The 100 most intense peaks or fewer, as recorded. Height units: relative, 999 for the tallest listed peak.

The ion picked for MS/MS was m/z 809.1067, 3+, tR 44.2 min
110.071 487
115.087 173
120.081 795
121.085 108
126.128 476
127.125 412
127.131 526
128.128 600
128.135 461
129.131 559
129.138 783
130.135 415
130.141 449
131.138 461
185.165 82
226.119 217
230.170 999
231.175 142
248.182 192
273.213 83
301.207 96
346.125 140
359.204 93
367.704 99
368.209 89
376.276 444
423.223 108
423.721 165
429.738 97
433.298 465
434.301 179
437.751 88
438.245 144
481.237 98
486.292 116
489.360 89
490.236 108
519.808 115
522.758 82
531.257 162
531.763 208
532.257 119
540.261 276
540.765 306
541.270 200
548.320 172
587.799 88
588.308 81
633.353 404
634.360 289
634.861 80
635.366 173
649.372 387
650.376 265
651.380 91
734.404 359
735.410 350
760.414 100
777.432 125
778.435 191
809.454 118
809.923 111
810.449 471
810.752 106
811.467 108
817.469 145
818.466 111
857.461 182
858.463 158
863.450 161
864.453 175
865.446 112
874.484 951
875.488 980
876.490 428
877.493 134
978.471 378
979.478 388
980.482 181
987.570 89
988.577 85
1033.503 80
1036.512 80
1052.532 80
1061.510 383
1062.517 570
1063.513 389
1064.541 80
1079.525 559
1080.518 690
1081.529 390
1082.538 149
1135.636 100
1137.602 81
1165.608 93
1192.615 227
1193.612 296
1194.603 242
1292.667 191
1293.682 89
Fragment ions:
- 120.081: F immonium
- 121.085: F immonium M+1
- 126.128: reporter
- 127.125: reporter
- 127.131: reporter
- 128.128: reporter
- 128.135: reporter
- 129.131: reporter
- 129.138: reporter
- 130.135: reporter
- 130.141: reporter
- 131.138: reporter
- 230.170: intact tag
- 231.175: intact tag M+1
- 273.213: a1
- 301.207: b1
- 346.125: int. TED
- 376.276: y1
- 437.751: y5++
- 486.292: b3
- 548.320: y2
- 633.353: b4
- 634.360: b4 M+1
- 635.366: b4 M+2
- 649.372: y3
- 650.376: y3 M+1
- 651.380: y3 M+2
- 734.404: b5
- 760.414: y4-NH3
- 777.432: y4
- 857.461: y5-NH3
- 858.463: y5-NH3 M+1
- 863.450: b6
- 864.453: b6 M+1
- 874.484: y5
- 875.488: y5 M+1
- 876.490: y5 M+2
- 877.493: y5 M+3
- 978.471: b7
- 979.478: b7 M+1
- 980.482: b7 M+2
- 987.570: y6
- 988.577: y6 M+1
- 1061.510: b8-H2O
- 1079.525: b8
- 1192.615: b9
- 1193.612: b9 M+1
Leading candidate: (tmt)-AQGFTEDTIVFLPQTD(cam)K(tmt)
Posterior probability: 90%
Alternative assignments: none close
Modified residues: a TMT 6/10/11-plex tag on the N-terminus, carbamidomethylation on D16 and a TMT 6/10/11-plex tag on K17
Molecular formula: C104[13C]8H175N23[15N]2O34
Bonds covered: 14 of 16
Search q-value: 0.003
Protein match: Prostaglandin-H2 D-isomerase (PTGDS, P41222)

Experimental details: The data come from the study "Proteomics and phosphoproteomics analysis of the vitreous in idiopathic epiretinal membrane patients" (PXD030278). Species of origin: Homo sapiens. Proteins were cut into peptides with trypsin. Instrument: Orbitrap Exploris 480; fragmentation: HCD.